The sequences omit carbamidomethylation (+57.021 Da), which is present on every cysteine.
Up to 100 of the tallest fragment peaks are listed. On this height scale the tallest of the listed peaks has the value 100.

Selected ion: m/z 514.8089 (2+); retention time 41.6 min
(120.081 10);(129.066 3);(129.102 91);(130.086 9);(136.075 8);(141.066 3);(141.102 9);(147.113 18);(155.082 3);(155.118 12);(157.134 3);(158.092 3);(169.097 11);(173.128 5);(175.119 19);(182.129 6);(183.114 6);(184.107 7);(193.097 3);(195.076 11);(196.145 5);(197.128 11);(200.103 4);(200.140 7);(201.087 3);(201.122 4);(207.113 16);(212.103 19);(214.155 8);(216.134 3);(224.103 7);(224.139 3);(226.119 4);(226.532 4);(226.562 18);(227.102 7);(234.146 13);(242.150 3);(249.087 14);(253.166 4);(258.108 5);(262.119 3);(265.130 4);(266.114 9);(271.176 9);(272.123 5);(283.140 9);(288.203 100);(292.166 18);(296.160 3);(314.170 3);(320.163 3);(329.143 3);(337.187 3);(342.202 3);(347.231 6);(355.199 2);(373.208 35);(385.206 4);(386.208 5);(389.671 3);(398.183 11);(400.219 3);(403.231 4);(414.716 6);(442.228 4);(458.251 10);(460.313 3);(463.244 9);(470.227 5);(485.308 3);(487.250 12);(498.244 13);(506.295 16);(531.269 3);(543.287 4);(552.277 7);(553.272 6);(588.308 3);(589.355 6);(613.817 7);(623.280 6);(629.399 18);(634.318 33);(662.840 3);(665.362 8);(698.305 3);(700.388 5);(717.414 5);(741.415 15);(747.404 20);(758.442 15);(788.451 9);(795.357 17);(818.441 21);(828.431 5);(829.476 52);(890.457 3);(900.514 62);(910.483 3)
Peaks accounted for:
175.119: y1
288.203: y2
403.231: y3
629.399: y5
758.442: y6
829.476: y7
900.514: y8
200.140: b2
271.176: b3
400.219: b4
741.415: b7
158.092: y1-NH3
386.208: y3-NH3
182.129: b2-H2O
183.114: b2-NH3
253.166: b3-H2O
506.295: precursor-NH3^2+
272.123: int(AAE)
296.160: int(AEL-H2O)
314.170: int(AEL)
342.202: int(LID)
385.206: int(AAEL)
Likeliest peptide: KAAELIDLR (confidence 99%)
Modified residues: none
Calculated mass: 1027.6026 Da
Mass error: +0.6 ppm
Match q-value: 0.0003
Measured neutral mass: 1027.603 Da
Probably co-isolated: QLAQEIISK/2 at m/z 515.30, with y1 147.113, y2 234.146, b2 242.150, y3 347.231, y4 460.313, y5 589.355, y6 717.414, y7 788.451

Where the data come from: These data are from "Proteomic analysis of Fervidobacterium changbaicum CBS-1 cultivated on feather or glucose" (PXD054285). The sample is from Fervidobacterium changbaicum. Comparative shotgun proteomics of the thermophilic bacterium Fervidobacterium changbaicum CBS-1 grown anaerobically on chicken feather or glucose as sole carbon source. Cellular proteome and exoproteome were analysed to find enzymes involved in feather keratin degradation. Conditions of this sample: strain: CBS-1; genome: CP026721. Proteins were digested with trypsin. Tandem mass spectra were obtained on Orbitrap Exploris 480.